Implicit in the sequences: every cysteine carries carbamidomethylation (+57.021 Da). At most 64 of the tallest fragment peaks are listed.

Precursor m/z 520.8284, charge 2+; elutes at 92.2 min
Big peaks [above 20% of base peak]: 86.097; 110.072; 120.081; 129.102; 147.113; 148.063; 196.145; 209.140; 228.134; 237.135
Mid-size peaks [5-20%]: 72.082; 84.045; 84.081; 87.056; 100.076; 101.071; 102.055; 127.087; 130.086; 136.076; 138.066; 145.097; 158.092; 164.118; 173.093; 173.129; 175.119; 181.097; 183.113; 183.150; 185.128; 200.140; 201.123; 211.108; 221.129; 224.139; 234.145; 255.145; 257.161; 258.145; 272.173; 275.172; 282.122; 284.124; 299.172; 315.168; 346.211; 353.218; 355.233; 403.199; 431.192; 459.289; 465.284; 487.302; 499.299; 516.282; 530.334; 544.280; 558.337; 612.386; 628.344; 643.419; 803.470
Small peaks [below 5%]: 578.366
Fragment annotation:
| m/z | ion |
|---|---|
| 147.113 | y1 |
| 275.172 | y2 |
| 346.211 | y3 |
| 459.289 | y4 |
| 530.334 | y5 |
| 643.419 | y6 |
| 228.134 | b2 |
| 299.172 | b3 |
| 129.102 | y1-H2O |
| 130.086 | y1-NH3 |
| 257.161 | y2-H2O |
| 258.145 | y2-NH3 |
| 211.108 | b2-NH3 |
| 200.140 | a2 |
| 355.233 | int AVIA |
| 72.082 | imm V |
| 84.045 | imm Q-NH3 |
| 84.081 | imm K-NH3 |
| 86.097 | imm L/I |
| 87.056 | imm N |
| 101.071 | imm Q |
Best hit: LNAVIALAQK (99%)
Formula: C47H85N13O13 | Monoisotopic mass: 1039.6390 Da | Share of listed intensity explained: 38% | Bond coverage: 8 of 9 | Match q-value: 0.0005 | Protein: B3/B4 tRNA-binding domain-containing protein (CELE_Y54E10A.6, Q9N3F2) | Position in protein: 238-247 | Precursor neutral mass: 1039.642 Da

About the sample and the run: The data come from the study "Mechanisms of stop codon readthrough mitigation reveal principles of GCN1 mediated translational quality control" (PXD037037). Species in the dataset: Caenorhabditis elegans and Homo sapiens. Digestion enzyme: trypsin. Setup: Q Exactive HF, HCD.